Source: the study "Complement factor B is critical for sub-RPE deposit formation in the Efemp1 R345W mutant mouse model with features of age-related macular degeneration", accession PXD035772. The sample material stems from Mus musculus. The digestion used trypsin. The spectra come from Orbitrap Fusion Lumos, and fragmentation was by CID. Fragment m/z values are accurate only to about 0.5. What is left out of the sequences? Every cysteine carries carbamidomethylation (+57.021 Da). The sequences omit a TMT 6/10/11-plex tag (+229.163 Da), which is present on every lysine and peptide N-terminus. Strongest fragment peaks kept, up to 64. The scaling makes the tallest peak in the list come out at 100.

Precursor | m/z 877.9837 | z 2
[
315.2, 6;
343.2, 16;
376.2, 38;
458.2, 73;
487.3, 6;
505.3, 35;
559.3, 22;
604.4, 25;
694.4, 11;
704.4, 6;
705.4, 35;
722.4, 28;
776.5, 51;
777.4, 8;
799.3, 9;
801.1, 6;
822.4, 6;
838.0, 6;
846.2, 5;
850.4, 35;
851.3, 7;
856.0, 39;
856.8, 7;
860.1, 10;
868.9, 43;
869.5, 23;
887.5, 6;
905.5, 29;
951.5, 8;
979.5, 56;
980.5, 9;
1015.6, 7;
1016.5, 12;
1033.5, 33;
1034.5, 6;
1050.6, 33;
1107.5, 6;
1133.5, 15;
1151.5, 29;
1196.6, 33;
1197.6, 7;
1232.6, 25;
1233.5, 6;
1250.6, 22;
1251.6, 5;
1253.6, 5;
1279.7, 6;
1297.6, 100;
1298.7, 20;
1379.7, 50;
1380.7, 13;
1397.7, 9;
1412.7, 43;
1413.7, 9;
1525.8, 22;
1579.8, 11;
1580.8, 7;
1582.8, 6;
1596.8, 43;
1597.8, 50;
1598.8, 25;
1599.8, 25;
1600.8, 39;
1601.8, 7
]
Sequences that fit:
1. LDTYQEATVEK | near certain, 99%
Mods: only the fixed ones
Molecular formula: C72[13C]8H129N15[15N]2O26
Mass error: +1.4 ppm
Matched intensity: 74%
Bond coverage: 10 of 10
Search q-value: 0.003
Taxon: Mus musculus
Cleavage: one end was not made by the enzyme
Order not shown by the fragments: none
Fragment assignments:
a1 315.2
b1 343.2
y1 376.2
b2 458.2
y2-H2O 487.3
y2 505.3
b3 559.3
y3 604.4
a4 694.4
b4-H2O 704.4
y4 705.4
b4 722.4
y5 776.5
y5 isotope 777.4
a5 822.4
b5 850.4
b5 isotope 851.3
prec-H2O^2 868.9
y6-H2O 887.5
y6 905.5
a6 951.5
b6 979.5
b6 isotope 980.5
y7-H2O 1015.6
y7-NH3 1016.5
y7 1033.5
y7 isotope 1034.5
b7 1050.6
b8-H2O 1133.5
b8 1151.5
y8 1196.6
y8 isotope 1197.6
b9-H2O 1232.6
b9 1250.6
b9 isotope 1251.6
y9-H2O 1279.7
y9 1297.6
y9 isotope 1298.7
b10 1379.7
b10 isotope 1380.7
y10 1412.7
y10 isotope 1413.7